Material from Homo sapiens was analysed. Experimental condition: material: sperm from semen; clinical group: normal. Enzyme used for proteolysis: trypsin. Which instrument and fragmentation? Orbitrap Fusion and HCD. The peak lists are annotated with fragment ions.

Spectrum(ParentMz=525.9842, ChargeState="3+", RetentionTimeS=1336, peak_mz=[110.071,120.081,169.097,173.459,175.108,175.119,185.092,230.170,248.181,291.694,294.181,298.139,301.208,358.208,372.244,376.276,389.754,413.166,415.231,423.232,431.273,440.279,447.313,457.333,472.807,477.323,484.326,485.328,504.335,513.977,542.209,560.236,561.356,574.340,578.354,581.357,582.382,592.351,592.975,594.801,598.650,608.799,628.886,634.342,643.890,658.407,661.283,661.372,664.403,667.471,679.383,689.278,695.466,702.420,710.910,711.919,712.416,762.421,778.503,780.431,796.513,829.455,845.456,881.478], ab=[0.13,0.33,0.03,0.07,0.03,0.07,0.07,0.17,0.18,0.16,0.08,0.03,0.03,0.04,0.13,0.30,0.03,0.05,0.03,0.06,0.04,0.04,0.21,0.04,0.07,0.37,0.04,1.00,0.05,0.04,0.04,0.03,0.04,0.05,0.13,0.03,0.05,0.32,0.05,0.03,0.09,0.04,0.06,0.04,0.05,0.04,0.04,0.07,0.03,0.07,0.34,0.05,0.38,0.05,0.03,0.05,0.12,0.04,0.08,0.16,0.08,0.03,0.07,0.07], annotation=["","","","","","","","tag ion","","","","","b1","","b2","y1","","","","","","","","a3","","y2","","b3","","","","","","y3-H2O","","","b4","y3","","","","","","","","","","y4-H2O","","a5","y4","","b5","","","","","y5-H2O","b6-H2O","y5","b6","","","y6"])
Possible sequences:
#1 [+229.1629]-AALPLTTSDTK[+229.1629]	99%
Molecular formula: C64[13C]8H124N14[15N]2O22
Precursor mass error: +1.4 ppm
Share of listed intensity explained: 56%
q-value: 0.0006
Protein: E3 ubiquitin-protein ligase HUWE1 (HUWE1, Q7Z6Z7)
Position in protein: 1498-1508